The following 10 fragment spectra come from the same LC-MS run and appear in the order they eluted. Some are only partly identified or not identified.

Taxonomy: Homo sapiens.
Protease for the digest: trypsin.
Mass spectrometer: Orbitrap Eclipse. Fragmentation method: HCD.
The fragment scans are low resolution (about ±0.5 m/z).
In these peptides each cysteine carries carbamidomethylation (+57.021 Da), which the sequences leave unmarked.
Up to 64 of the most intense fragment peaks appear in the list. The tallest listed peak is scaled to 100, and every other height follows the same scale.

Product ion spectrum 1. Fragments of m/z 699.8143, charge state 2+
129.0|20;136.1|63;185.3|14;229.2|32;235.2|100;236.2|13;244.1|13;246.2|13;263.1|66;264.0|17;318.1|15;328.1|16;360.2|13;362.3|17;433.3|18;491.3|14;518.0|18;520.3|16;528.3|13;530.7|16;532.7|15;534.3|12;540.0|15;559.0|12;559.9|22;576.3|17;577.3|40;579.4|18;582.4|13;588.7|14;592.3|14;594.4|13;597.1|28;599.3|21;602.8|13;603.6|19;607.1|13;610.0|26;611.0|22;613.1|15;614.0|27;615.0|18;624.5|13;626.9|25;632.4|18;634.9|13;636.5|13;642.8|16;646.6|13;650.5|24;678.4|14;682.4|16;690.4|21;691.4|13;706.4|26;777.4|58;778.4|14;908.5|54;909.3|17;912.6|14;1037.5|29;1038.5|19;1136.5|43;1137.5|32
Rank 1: YVVEMAEGSN[Deamidated]GNK
P(correct): 0.95
Alternatives: none
Modifications: deamidation on N10
Mass error: +0.5 ppm
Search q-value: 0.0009
Source protein: Fibronectin type-III domain-containing protein 3A (FNDC3A, Q9Y2H6)
Annotation:
m/z 318.1: y(3)
m/z 433.3: y(4)
m/z 520.3: y(5)
m/z 577.3: y(6)
m/z 706.4: y(7)
m/z 777.4: y(8)
m/z 908.5: y(9)
m/z 1037.5: y(10)
m/z 1136.5: y(11)
m/z 263.1: b(2)
m/z 362.3: b(3)
m/z 491.3: b(4)
m/z 235.2: a(2)
m/z 594.4: a(5)
m/z 778.4: y(8) 13C
m/z 1038.5: y(10) 13C
m/z 1137.5: y(11) 13C

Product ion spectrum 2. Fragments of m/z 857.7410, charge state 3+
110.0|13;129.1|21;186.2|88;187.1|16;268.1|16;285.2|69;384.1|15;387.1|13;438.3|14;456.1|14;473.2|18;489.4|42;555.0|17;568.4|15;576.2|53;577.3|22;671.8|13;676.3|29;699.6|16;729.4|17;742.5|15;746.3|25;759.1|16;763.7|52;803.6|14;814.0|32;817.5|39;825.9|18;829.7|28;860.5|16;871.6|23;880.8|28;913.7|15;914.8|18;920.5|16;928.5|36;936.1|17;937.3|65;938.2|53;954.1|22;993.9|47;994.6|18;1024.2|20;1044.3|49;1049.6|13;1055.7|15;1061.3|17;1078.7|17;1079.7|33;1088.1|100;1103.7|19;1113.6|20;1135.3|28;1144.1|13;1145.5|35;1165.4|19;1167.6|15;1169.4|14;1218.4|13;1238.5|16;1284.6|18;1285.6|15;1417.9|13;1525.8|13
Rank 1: GQVLSTINTNQMN[Deamidated]NTHAAVSPCGR
P(correct): 0.60
Alternatives: GQVLSTINTNQMNN[Deamidated]THAAVSPCGR (0.15); GQVLSTINTN[Deamidated]QMNNTHAAVSPCGR (0.10)
Same sequence; the site is what is uncertain.
Source protein: Transducin beta-like protein 2 (TBL2, Q9Y4P3)
Annotation, taking the likeliest candidate:
m/z 489.4: y(4)
m/z 576.2: y(5)
m/z 746.3: y(7)
m/z 817.5: y(8)
m/z 1055.7: y(10)
m/z 1169.4: y(11)
m/z 1284.6: y(12)
m/z 829.7: y(15) 2+
m/z 937.3: y(17) 2+
m/z 993.9: y(18) 2+
m/z 1044.3: y(19) 2+
m/z 1144.1: y(21) 2+
m/z 186.2: b(2)
m/z 285.2: b(3)
m/z 699.6: b(7)
m/z 759.1: b(14) 2+
m/z 913.7: b(17) 2+
m/z 729.4: y(7)-NH3
m/z 1078.7: y(20)-H2O 2+
m/z 1135.3: y(21)-H2O 2+
m/z 268.1: b(3)-NH3
m/z 568.4: b(6)-H2O
m/z 110.0: Imm-H
m/z 577.3: y(5) 13C
m/z 1285.6: y(12) 13C

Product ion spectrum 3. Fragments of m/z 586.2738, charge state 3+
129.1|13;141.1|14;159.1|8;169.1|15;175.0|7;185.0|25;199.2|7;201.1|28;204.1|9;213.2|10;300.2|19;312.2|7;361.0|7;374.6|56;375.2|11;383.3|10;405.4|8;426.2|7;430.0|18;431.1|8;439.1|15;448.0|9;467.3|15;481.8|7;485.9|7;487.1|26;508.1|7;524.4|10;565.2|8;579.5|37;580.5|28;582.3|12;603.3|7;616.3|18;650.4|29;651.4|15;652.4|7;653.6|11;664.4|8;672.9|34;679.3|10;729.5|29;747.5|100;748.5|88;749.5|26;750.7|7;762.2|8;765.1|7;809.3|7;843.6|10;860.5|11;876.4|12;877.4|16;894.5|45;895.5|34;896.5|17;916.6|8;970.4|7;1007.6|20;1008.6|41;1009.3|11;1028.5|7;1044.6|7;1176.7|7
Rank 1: EQGIHSLEDGGQDGASR selected as M+1
P(correct): 0.40
Alternatives: none
Annotation:
m/z 175.0: y(1)
m/z 374.6: y(8) 2+
m/z 565.2: b(5)
m/z 383.3: b(7) 2+
m/z 894.5: b(8)
m/z 448.0: b(8) 2+
m/z 1009.3: b(9)
m/z 616.3: y(6)-NH3
m/z 876.4: b(8)-H2O
m/z 487.1: y(5)-H2O or y(10)-H2O 2+

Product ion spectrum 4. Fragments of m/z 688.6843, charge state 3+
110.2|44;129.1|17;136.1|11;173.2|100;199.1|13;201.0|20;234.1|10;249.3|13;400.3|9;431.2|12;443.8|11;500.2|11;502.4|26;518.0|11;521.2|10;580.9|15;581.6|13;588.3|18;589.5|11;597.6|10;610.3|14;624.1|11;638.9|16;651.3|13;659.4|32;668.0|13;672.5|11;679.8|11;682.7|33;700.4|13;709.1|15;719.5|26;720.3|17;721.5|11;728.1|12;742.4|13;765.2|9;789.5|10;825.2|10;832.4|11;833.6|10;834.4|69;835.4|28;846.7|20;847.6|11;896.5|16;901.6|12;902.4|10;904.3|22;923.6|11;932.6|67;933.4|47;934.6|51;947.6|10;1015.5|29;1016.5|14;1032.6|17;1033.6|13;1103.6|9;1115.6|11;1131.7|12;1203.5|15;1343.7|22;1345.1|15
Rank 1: SLGNVIHPDVVVN[Deamidated]GGQDQSK
P(correct): 0.85
Alternatives: SLGNVIHPDVVVNGGQDQ[Deamidated]SK (0.05)
Same sequence; the site is what is uncertain.
Modifications: deamidation on N13
Mass error: +1.3 ppm
Source protein: Isoleucine--tRNA ligase, mitochondrial (IARS2, Q9NSE4)
Annotation, taking the likeliest candidate:
m/z 234.1: y(2)
m/z 719.5: y(7)
m/z 834.4: y(8)
m/z 624.1: y(12) 2+
m/z 1343.7: y(13)
m/z 672.5: y(13) 2+
m/z 904.3: y(17) 2+
m/z 932.6: y(18) 2+
m/z 201.0: b(2)
m/z 129.1: y(1)-H2O
m/z 588.3: y(5)-NH3
m/z 173.2: a(2)
m/z 1032.6: b(10) or y(10)
m/z 1131.7: b(11) or y(11)
m/z 682.7: parent-H2O 3+
m/z 110.2: Imm-H
m/z 835.4: y(8) 13C

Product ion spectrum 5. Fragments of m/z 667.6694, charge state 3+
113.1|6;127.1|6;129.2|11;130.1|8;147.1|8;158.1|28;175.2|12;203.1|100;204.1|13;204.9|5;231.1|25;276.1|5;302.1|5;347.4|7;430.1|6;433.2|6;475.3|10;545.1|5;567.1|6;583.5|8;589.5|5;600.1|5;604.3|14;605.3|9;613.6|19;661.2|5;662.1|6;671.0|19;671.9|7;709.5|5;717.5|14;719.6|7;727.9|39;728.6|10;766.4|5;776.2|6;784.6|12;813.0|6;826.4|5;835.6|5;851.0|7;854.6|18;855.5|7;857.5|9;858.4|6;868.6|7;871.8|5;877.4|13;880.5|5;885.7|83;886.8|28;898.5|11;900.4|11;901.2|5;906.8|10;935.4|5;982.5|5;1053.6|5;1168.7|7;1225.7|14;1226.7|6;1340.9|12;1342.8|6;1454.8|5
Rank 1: GPPGPQGDPGVRGPAGEKGDR
P(correct): 0.30
Alternatives: QEFEFWYPVDLRVSGK selected as M+1 (0.20)
The evidence is split between these peptides.
Annotation, taking the likeliest candidate:
m/z 175.2: y(1)
m/z 475.3: y(4)
m/z 604.3: y(5)
m/z 661.2: y(6)
m/z 600.1: y(12) 2+
m/z 671.0: b(15) 2+
m/z 158.1: y(1)-NH3
m/z 127.1: a(2)

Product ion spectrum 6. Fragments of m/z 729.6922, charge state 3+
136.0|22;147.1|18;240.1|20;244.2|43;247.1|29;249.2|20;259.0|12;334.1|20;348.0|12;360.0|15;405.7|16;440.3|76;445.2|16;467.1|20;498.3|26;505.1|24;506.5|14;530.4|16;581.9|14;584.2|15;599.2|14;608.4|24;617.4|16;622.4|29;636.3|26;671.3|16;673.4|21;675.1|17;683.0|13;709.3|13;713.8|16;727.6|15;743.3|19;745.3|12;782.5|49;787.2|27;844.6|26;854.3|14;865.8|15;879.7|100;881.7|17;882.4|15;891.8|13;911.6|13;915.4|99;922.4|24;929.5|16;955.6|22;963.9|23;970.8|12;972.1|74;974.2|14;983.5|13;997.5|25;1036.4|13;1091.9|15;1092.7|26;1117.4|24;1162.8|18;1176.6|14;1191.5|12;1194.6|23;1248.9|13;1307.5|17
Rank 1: YLEQCEHSFLPPTSPGVPK selected as M+1
P(correct): 0.99
Alternatives: none
Modifications: only the fixed ones
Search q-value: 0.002
Source protein: Sorting nexin-13 (SNX13, Q9Y5W8)
Annotation:
m/z 147.1: y(1)
m/z 244.2: y(2)
m/z 584.2: y(6)
m/z 782.5: y(8)
m/z 879.7: y(9)
m/z 440.3: y(9) 2+
m/z 955.6: y(17) 2+
m/z 1194.6: b(9)
m/z 1307.5: b(10)
m/z 922.4: b(16) 2+
m/z 972.1: b(17) 2+
m/z 249.2: a(2) or y(5) 2+

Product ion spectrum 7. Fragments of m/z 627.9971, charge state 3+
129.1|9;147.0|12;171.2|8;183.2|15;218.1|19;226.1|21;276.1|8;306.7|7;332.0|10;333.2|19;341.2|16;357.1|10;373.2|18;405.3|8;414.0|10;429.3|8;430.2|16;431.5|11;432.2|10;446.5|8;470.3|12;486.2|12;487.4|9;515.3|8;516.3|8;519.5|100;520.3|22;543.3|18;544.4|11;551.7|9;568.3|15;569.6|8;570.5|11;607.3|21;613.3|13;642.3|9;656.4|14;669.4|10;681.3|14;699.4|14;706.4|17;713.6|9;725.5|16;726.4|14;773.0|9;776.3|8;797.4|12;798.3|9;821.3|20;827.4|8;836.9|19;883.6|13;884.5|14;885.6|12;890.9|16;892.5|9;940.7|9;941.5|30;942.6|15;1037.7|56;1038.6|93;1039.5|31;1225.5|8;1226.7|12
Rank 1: LPQFGISTPGSDLHVNAK selected as M+1
P(correct): 0.30
Alternatives: LPQ[Deamidated]FGISTPGSDLHVNAK (0.30); LPQFGISTPGSDLHVN[Deamidated]AK (0.15)
Annotation, taking the likeliest candidate:
m/z 147.0: y(1)
m/z 218.1: y(2)
m/z 568.3: y(5)
m/z 681.3: y(6)
m/z 883.6: y(8)
m/z 1037.7: y(10)
m/z 519.5: y(10) 2+
m/z 613.3: y(12) 2+
m/z 884.5: y(17) 2+
m/z 486.2: b(4)
m/z 543.3: b(5)
m/z 656.4: b(6)
m/z 941.5: b(9)
m/z 129.1: y(1)-H2O
m/z 725.5: b(7)-H2O
m/z 183.2: a(2)
m/z 942.6: b(9) 13C

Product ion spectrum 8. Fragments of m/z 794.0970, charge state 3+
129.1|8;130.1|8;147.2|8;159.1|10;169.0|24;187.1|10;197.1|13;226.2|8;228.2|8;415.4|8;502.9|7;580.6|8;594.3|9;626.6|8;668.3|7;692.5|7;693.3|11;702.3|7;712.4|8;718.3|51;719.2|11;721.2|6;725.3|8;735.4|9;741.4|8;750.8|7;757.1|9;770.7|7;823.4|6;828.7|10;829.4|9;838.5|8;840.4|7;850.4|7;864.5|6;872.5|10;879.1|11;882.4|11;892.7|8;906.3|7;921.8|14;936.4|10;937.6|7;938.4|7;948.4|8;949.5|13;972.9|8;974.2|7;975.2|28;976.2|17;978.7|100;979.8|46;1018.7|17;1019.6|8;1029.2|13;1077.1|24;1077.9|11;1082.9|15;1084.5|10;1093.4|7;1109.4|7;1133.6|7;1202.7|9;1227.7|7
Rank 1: IDPVN[Deamidated]GQITTIAVLDRESPNVK
P(correct): 0.75
Alternatives: IDPVNGQ[Deamidated]ITTIAVLDRESPNVK (0.15)
Same sequence; the site is what is uncertain.
Source protein: Cadherin-2 (CDH2, P19022)
Annotation, taking the likeliest candidate:
m/z 147.2: y(1)
m/z 829.4: y(7)
m/z 415.4: y(7) 2+
m/z 1227.7: y(11)
m/z 828.7: y(15) 2+
m/z 892.7: y(16) 2+
m/z 978.7: y(18) 2+
m/z 1077.1: y(20) 2+
m/z 718.3: y(20) 3+
m/z 725.3: b(7)
m/z 838.5: b(8)
m/z 129.1: y(1)-H2O
m/z 228.2: y(2)-H2O

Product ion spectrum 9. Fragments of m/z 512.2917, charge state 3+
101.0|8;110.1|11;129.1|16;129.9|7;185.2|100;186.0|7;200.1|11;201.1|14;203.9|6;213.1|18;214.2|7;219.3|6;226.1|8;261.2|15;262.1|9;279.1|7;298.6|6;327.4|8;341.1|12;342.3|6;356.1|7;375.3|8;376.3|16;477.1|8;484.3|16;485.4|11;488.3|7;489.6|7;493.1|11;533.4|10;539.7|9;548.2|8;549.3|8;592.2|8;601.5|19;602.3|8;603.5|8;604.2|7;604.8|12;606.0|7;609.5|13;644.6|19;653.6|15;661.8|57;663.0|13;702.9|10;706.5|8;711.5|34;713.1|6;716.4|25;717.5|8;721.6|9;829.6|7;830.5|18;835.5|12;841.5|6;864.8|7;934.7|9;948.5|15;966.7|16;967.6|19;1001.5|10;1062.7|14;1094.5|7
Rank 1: LVNLQHLDLLN[Deamidated]NK
P(correct): 0.25
Alternatives: LVNLQ[Deamidated]HLDLLNNK (0.20); LVN[Deamidated]LQHLDLLNNK (0.20); LVNLQHLDLLNN[Deamidated]K (0.10)
Same sequence; the site is what is uncertain.
Annotation, taking the likeliest candidate:
m/z 261.2: y(2)
m/z 376.3: y(3)
m/z 830.5: y(7)
m/z 967.6: y(8)
m/z 484.3: y(8) 2+
m/z 604.8: y(10) 2+
m/z 661.8: y(11) 2+
m/z 711.5: y(12) 2+
m/z 213.1: b(2)
m/z 327.4: b(3)
m/z 129.1: y(1)-H2O
m/z 185.2: a(2)
m/z 110.1: Imm-H

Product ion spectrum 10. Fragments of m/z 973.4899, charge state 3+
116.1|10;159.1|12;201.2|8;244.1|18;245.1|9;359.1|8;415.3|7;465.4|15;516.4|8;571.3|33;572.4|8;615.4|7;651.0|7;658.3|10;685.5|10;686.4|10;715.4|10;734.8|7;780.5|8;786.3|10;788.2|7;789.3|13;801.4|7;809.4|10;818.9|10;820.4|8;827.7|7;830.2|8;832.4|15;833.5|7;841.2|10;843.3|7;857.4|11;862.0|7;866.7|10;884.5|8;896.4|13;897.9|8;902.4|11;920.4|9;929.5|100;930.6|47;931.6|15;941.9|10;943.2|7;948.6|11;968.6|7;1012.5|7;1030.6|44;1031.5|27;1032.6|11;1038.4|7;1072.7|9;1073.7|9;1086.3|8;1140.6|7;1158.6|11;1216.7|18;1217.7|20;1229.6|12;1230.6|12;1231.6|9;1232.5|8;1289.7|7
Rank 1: SGVISDTELQQALSN[Deamidated]GTWTPFNPVTVR
P(correct): 0.70
Alternatives: SGVISDTELQQALSNGTWTPFN[Deamidated]PVTVR (0.10)
Same sequence; the site is what is uncertain.
Source protein: Programmed cell death protein 6 (PDCD6, O75340)
Annotation, taking the likeliest candidate:
m/z 571.3: y(5)
m/z 685.5: y(6)
m/z 832.4: y(7)
m/z 929.5: y(8)
m/z 465.4: y(8) 2+
m/z 1030.6: y(9)
m/z 1216.7: y(10)
m/z 244.1: b(3)
m/z 789.3: b(8)
m/z 902.4: b(9)
m/z 1158.6: b(11)
m/z 1229.6: b(12)
m/z 615.4: b(12) 2+
m/z 715.4: b(14) 2+
m/z 801.4: b(16) 2+
m/z 884.5: b(9)-H2O
m/z 1140.6: b(11)-H2O
m/z 159.1: Imm-W
m/z 572.4: y(5) 13C
m/z 833.5: y(7) 13C
m/z 930.6: y(8) 13C
m/z 1031.5: y(9) 13C